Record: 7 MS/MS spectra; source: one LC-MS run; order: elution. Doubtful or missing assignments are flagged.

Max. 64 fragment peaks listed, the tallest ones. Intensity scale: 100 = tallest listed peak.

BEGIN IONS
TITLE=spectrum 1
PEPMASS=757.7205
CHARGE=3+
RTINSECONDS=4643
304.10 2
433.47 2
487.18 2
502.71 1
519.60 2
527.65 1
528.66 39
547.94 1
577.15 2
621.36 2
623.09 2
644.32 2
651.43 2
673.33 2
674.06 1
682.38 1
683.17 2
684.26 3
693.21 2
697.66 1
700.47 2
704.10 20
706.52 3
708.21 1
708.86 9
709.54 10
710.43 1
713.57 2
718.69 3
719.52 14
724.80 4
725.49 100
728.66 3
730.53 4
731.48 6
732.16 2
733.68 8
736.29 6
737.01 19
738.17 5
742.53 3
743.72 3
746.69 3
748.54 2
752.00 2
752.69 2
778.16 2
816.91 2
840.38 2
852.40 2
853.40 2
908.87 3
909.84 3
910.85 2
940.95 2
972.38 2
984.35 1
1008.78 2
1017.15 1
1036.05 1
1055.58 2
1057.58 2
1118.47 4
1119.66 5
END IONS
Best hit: [TMT6plex]-GQLTK[TMT6plex]S[Phospho]PLAQM[Oxidation]EEER 85%
Theoretical neutral mass: 2270.1383 Da
Annotation:
- 528.66: b3 or b6-H3PO4++
- 577.15: b7-H3PO4++
- 709.54: y5
- 710.43: y5 isotope
- 725.49: parent-H3PO4+++

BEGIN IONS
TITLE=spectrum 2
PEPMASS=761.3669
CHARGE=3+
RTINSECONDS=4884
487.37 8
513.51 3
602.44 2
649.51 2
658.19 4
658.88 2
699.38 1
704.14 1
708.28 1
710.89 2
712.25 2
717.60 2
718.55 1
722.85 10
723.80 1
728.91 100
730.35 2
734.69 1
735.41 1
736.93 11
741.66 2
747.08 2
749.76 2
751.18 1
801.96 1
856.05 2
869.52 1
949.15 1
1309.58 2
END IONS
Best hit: [TMT6plex]-RGES[Phospho]LDNLDSQRPGSWR 90%
Theoretical neutral mass: 2281.0804 Da
Annotation:
- 649.51: y11-H2O++
- 658.19: y11++
- 728.91: parent-H3PO4+++
- 1309.58: b9

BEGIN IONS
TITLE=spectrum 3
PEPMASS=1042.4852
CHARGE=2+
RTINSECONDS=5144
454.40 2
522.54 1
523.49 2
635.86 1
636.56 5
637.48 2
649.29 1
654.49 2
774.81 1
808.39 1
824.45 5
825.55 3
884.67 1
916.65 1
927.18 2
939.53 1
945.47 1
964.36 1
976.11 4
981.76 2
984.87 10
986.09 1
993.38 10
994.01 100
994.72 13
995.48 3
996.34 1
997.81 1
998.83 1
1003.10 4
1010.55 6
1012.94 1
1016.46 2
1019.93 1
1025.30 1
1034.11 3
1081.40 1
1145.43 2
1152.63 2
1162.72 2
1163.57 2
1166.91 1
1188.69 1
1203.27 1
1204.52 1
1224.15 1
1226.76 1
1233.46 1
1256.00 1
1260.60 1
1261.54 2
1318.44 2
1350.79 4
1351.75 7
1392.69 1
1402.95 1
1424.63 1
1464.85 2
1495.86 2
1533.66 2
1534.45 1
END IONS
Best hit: [TMT6plex]-SHS[Phospho]LPNSLDYAQASER 65%; [TMT6plex]-S[Phospho]HSLPNSLDYAQASER 10%; [TMT6plex]-SHSLPNS[Phospho]LDYAQASER 10%
The fragments leave the site open.
Annotation (top candidate):
- 523.49: b3-H3PO4
- 636.56: b4-H3PO4
- 637.48: b4-H3PO4 isotope
- 824.45: y7
- 993.38: parent-H3PO4++
- 1162.72: b9-H3PO4
- 1163.57: b9-H3PO4 isotope
- 1350.79: y12

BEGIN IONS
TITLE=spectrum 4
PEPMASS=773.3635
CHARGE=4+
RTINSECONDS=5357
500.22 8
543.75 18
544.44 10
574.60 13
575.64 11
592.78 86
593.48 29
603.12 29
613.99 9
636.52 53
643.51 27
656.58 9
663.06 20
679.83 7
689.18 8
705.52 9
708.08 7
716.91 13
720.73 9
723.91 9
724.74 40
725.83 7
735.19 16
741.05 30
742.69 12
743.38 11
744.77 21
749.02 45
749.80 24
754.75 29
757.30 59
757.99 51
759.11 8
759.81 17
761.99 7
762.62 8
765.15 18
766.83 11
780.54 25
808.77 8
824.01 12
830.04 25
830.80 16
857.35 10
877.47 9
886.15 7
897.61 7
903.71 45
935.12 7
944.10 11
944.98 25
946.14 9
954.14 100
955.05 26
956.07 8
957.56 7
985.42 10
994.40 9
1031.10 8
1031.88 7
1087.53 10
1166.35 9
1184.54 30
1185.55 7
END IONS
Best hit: [TMT6plex]-SK[TMT6plex]EPSSPGTDDVFTPGSSDS[Phospho]PSSQR 80%; [TMT6plex]-SK[TMT6plex]EPSSPGTDDVFTPGSSDSPS[Phospho]SQR 5%
The fragments leave the site open.
Annotation (top candidate):
- 592.78: y11++
- 643.51: y12++ or y6-H3PO4
- 716.91: y13++
- 741.05: y6
- 749.02: parent-H3PO4++++
- 780.54: b11++
- 824.01: y15++
- 830.04: b12++
- 903.71: b13++
- 954.14: b14++
- 1031.10: b16++
- 1087.53: y10
- 1184.54: y11
- 1185.55: y11 isotope

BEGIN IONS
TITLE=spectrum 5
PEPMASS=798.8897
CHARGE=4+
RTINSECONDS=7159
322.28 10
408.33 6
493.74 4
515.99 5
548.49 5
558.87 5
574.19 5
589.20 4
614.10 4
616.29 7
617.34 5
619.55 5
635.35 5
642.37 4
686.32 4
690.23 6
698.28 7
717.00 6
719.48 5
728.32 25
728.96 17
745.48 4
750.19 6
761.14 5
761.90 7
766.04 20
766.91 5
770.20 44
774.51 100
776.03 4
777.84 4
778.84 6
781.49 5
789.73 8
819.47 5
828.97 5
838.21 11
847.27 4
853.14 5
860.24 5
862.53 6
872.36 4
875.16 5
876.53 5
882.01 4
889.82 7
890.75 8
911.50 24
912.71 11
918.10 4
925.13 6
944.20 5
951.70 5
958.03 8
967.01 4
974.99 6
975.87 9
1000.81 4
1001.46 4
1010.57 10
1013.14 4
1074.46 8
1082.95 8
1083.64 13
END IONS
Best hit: [TMT6plex]-K[TMT6plex]NVTESSS[Phospho]FSGGDNPHVLYSPEFR 30%; [TMT6plex]-K[TMT6plex]NVTESS[Phospho]SFSGGDNPHVLYSPEFR 25%; [TMT6plex]-K[TMT6plex]NVTESSSFS[Phospho]GGDNPHVLYSPEFR 20%; [TMT6plex]-K[TMT6plex]NVTES[Phospho]SSFSGGDNPHVLYSPEFR 20%
The fragments leave the site open.
Annotation (top candidate):
- 322.28: y2
- 635.35: y5
- 728.32: y12-H2O++ or b16+++
- 766.04: y13++
- 774.51: parent-H3PO4++++
- 838.21: y15++
- 911.50: y7
- 918.10: b13++
- 1010.57: y8
- 1082.95: b16-H2O++

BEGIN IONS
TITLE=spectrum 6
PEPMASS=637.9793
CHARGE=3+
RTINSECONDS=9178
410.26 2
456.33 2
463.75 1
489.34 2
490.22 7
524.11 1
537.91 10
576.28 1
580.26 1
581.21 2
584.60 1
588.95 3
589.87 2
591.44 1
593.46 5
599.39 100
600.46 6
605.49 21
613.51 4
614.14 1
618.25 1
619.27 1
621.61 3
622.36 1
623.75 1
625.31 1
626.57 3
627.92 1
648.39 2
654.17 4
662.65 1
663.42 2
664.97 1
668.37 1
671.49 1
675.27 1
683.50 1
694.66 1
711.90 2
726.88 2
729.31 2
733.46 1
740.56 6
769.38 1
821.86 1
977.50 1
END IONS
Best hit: [TMT6plex]-LQISS[Phospho]PPFDQPMSR 90%; [TMT6plex]-LQIS[Phospho]SPPFDQPMSR 5%
The fragments leave the site open.
Theoretical neutral mass: 1910.9164 Da
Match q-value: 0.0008
Annotation (top candidate):
- 490.22: y4
- 537.91: y9++
- 605.49: parent-H3PO4+++
- 621.61: y10++
- 740.56: b5-H3PO4

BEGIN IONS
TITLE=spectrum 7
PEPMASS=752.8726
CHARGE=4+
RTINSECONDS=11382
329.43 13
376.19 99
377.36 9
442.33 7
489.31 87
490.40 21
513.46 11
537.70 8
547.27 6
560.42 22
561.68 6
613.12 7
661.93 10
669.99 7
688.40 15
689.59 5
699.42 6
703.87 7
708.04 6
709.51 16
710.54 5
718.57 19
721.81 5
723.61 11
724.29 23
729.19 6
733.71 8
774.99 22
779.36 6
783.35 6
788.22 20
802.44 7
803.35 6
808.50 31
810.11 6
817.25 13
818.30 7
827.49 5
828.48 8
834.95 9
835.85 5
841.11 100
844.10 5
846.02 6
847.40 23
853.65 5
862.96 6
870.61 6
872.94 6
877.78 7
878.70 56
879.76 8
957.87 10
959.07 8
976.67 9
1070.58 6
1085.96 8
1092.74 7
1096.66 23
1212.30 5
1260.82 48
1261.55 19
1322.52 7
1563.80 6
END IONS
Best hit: [TMT6plex]-VPSPVSS[Phospho]EDDLQEEEQLEQAIK[TMT6plex] 55%; [TMT6plex]-VPSPVS[Phospho]SEDDLQEEEQLEQAIK[TMT6plex] 40%; [TMT6plex]-VPS[Phospho]PVSSEDDLQEEEQLEQAIK[TMT6plex] 5%
The fragments leave the site open.
Annotation (top candidate):
- 329.43: b1
- 376.19: y1
- 377.36: y1 isotope
- 489.31: y2
- 490.40: y2 isotope
- 513.46: b3
- 560.42: y3
- 661.93: b10++
- 688.40: y4
- 689.59: y4 isotope
- 709.51: b5
- 710.54: b5 isotope
- 718.57: b11++
- 723.61: y10++
- 733.71: b12-H3PO4++
- 817.25: y5
- 818.30: y5 isotope
- 834.95: y12-H2O++
- 844.10: y12++
- 1096.66: b17++
- 1260.82: b20++
- 1322.52: b10
- 1563.80: b12

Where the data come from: The origin of the sample is Mus musculus. The sample: material: striatum; treatment: L-DOPA; extract: phosphopeptide enrichment (Fe-NTA). The digest was prepared with trypsin. Fragmentation was carried out by CID, with Orbitrap Fusion as the instrument. Expect fragment mass errors of up to 0.5 m/z.